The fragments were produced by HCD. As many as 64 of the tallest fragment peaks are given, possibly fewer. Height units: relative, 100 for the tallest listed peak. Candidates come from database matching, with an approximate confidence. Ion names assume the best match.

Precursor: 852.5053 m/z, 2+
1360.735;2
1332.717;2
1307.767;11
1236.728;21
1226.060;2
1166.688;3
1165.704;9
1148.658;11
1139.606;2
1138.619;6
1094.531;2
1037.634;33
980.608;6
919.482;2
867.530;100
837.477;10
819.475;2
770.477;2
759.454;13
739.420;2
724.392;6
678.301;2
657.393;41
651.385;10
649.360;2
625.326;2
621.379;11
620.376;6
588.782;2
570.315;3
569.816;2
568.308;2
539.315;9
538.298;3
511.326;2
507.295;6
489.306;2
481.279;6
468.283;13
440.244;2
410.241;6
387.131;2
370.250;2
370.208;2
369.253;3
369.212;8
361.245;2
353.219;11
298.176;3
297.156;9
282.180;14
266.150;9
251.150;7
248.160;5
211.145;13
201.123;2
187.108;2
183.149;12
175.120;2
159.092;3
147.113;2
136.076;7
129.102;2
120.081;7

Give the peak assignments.
| m/z | ion |
|---|---|
| 129.102 | y1-H2O |
| 147.113 | y1 |
| 183.149 | int. PL-CO |
| 187.108 | b2 |
| 211.145 | int. PL |
| 248.160 | y2 |
| 266.150 | b3-H2O |
| 282.180 | int. PLA |
| 297.156 | int. PAQ |
| 298.176 | int. SPL |
| 353.219 | int. PLAA |
| 361.245 | y3 |
| 369.212 | int. SPLA |
| 370.208 | int. AQGI |
| 410.241 | int. LPAQ |
| 468.283 | b5 |
| 481.279 | int. PLAAQ |
| 489.306 | y4 |
| 507.295 | int. PLPAQ |
| 511.326 | a6 |
| 538.298 | int. PLAAQG |
| 539.315 | b6 |
| 620.376 | int. PLPAQL |
| 649.360 | b7-H2O |
| 657.393 | y6 |
| 724.392 | b8 |
| 759.454 | y15^2+ |
| 770.477 | y7 |
| 819.475 | b9-H2O |
| 837.477 | b9 |
| 867.530 | y8 |
| 980.608 | y9 |
| 1037.634 | y10 |
| 1148.658 | y11-NH3 |
| 1165.704 | y11 |
| 1236.728 | y12 |
| 1307.767 | y13 |

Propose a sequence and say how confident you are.
VSPLAAQGIPLPAQLTK, probability 0.99